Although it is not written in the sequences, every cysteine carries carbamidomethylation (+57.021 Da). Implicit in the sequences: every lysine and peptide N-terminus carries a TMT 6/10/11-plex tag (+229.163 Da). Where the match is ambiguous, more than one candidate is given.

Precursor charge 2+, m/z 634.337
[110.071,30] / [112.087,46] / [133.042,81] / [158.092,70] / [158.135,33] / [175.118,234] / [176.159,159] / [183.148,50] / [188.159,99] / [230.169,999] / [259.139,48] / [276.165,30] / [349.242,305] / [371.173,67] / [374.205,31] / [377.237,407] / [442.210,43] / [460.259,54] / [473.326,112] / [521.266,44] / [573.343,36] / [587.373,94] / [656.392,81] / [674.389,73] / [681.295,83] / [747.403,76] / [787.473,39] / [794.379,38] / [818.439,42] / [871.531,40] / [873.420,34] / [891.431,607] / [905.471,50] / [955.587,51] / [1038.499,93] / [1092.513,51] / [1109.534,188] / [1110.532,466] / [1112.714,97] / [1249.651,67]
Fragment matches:
- y(1), 175.118
- y(2), 276.165
- y(5), 521.266
- y(6), 681.295
- y(7), 794.379
- y(8), 891.431
- b(1), 377.237
- b(3), 587.373
- b(4), 747.403
- b(5), 818.439
- b(6), 905.471
- y(1)-NH3, 158.092
- y(2)-NH3, 259.139
- y(8)-H2O, 873.420
- a(1), 349.242
- PLC internal, 371.173
- PLCA internal, 442.210
- immonium R-NH3, 112.087
- immonium C(cam), 133.042
- intact tag, 230.169
Best hit: FPLCASSTR, probability 99%
Calculated mass: 1266.6593 Da | Explained intensity: 65% | Protein: AP-2 complex subunit alpha (NEMVEDRAFT_v1g236331, A7RH33) | Neutral mass: 1266.659 Da | Order not fixed by the main ion series: none

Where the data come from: organism=Nematostella vectensis. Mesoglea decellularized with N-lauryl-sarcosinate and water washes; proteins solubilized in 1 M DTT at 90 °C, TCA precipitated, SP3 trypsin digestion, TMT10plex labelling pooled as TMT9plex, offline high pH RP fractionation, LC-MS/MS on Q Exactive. Protease for the digest: trypsin. Instrument of acquisition: Q Exactive.